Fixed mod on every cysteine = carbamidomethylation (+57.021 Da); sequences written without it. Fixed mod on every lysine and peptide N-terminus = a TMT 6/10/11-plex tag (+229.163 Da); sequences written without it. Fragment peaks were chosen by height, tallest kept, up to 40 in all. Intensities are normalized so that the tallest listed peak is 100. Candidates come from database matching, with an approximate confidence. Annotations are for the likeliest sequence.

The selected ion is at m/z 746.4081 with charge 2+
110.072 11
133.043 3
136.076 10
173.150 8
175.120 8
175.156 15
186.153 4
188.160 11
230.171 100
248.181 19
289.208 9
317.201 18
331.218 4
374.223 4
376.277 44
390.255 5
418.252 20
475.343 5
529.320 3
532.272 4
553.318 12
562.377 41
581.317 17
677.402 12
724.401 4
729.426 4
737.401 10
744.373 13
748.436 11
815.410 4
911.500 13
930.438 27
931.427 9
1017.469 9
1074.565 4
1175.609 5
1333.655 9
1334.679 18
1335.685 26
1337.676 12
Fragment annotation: 376.277 y(1) +K | 475.343 y(2) +V | 562.377 y(3) +S | 677.402 y(4) +D | 748.436 y(5) +A | 911.500 y(6) +Y | 1074.565 y(7) +Y | 1175.609 y(8) +T | 317.201 b(1) +S | 418.252 b(2) +T | 581.317 b(3) +Y | 744.373 b(4) +Y | 815.410 b(5) +A | 930.438 b(6) +D | 1017.469 b(7) +S | 289.208 a(1) | 390.255 a(2) | 553.318 a(3) | 737.401 p-H2O++ | 136.076 Imm-Y | 230.171 whole tag
Likeliest peptide: STYYADSVK [99%]
Mass error: -0.4 ppm
Intensity explained: 69%
Cleavages seen: 8 of 8
Neutral mass: 1490.802 Da
Termini: one end was not made by the enzyme
Residues whose order the peaks leave open: none

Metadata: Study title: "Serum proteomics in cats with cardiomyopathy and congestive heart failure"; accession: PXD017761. The sample derives from Felis catus. Conditions of this sample: material: serum. The peptides come from proteins digested with trypsin. Mass spectrometer used: Q Exactive.